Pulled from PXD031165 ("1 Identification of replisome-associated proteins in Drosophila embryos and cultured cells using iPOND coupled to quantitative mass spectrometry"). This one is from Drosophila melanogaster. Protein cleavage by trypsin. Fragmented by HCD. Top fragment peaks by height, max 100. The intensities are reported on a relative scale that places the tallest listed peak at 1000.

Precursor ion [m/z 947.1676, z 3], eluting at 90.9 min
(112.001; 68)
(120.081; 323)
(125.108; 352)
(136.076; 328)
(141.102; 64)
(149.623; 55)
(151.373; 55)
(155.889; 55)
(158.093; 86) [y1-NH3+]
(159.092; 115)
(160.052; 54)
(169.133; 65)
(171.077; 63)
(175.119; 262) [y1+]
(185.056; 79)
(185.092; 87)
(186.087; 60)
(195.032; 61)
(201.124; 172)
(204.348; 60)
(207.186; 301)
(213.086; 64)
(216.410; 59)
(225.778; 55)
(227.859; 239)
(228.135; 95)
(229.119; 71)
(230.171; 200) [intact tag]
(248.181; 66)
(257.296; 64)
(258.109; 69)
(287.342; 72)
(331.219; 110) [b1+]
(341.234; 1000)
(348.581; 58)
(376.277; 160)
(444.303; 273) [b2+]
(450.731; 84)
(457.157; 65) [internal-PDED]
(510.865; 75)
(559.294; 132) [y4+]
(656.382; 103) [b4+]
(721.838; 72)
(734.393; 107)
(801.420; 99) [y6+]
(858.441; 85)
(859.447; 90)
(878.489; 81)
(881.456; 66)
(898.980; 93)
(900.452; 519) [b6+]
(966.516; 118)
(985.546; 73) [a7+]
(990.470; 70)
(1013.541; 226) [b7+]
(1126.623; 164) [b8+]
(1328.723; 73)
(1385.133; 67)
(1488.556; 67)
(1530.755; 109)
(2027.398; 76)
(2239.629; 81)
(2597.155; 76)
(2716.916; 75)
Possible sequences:
  (tmt)-TLPDEDLLLAGLDNESILEQQQR - probable, 90%
PTMs: a TMT 6/10/11-plex tag on the N-terminus; Molecular formula: C119[13C]4H204N31[15N]O44; Theoretical neutral mass: 2838.4814 Da; Precursor mass error: -0.1 ppm; Explained intensity: 28%; Backbone bonds with an ion: 9 of 22; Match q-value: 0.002; Precursor neutral mass: 2838.481 Da; Residues whose order the peaks leave open: P3-D4, E5-D6, L9-I17, L18-E19